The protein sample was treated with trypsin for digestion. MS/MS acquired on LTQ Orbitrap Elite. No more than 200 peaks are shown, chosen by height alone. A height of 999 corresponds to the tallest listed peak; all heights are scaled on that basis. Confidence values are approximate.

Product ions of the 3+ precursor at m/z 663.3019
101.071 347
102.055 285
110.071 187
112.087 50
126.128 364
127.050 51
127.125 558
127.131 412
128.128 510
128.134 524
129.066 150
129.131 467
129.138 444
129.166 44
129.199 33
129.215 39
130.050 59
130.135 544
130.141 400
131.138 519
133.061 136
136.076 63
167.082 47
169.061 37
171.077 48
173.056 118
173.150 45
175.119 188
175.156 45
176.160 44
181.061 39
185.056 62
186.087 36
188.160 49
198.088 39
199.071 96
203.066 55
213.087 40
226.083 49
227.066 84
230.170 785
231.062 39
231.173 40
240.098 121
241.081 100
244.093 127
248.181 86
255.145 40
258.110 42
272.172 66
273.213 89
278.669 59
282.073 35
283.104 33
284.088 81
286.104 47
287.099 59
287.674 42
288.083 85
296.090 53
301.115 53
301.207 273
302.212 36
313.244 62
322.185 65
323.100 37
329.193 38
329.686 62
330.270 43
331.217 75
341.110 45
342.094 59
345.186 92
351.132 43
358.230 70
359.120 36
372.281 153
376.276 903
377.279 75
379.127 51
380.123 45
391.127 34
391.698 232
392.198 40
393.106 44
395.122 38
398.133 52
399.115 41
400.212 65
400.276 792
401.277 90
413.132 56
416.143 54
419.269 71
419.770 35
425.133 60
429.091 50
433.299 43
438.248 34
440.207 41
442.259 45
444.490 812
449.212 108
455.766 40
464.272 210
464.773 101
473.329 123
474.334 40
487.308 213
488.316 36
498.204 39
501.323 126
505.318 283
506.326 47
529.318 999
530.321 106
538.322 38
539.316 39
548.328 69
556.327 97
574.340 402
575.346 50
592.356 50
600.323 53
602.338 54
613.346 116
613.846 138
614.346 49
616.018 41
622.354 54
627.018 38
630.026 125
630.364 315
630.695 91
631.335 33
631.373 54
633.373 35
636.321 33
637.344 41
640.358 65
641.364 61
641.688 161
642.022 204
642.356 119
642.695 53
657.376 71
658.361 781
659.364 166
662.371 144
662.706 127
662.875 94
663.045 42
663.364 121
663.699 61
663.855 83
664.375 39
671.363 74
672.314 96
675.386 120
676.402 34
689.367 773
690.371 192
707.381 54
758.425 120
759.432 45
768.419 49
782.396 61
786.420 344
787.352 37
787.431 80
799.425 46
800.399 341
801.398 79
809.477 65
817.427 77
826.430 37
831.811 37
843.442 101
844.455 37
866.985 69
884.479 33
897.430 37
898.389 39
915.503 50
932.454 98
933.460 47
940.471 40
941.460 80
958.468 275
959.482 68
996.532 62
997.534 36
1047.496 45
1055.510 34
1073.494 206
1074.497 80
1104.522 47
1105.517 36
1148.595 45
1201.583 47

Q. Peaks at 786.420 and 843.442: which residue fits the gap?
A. A gap of 57.022 fits glycine (G), residue mass 57.021.

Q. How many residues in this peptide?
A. The peptide is 13 residues long.

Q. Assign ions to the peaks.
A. 376.28 [y1 +K[TMT6plex]] | 505.32 [y2 +E] | 672.31 [y3 +S[Phospho]] | 301.21 [b1 +[TMT6plex]-A] | 400.28 [b2 +V] | 529.32 [b3 +E] | 658.36 [b4 +E] | 786.42 [b5 +Q] | 843.44 [b6 +G] | 958.47 [b7 +D] | 1073.49 [b8 +D] | 487.31 [y2-18] | 574.34 [y3-98] | 287.67 [y3-98^2] | 689.37 [y4-98] | 345.19 [y4-98^2] | 817.43 [y5-98] | 932.45 [y6-98] | 273.21 [a1] | 372.28 [a2] | 501.32 [a3] | 630.36 [a4] | 758.43 [a5] | 173.06 [internal GD] | 186.09 [internal QG] | 203.07 [internal DD-28] | 231.06 [internal DD] | 240.10 [internal EQ-18] | 244.09 [internal DQ] | 258.11 [internal EQ] | 288.08 [internal GDD] | 301.12 [internal QGD] | 359.12 [internal DDQ] | 416.14 [internal QGDD] | 101.07 [imm(Q)] | 102.06 [imm(E)] | 230.17 [whole tag] | 126.13 [reporter] | 127.13 [reporter] | 127.13 [reporter] | 128.13 [reporter] | 128.13 [reporter] | 129.13 [reporter] | 129.14 [reporter] | 130.14 [reporter] | 130.14 [reporter] | 131.14 [reporter] | 231.17 [whole tag 13C] | 302.21 [b1 13C] | 377.28 [y1 13C] | 401.28 [b2 13C] | 488.32 [y2-18 13C] | 506.33 [y2 13C] | 530.32 [b3 13C] | 575.35 [y3-98 13C] | 631.37 [a4 13C] | 659.36 [b4 13C] | 690.37 [y4-98 13C] | 759.43 [a5 13C] | 787.43 [b5 13C] | 933.46 [y6-98 13C] | 1074.50 [b8 13C]

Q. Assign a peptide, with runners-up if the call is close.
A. [TMT6plex]-AVEEQGDDQDS[Phospho]EK[TMT6plex], 99%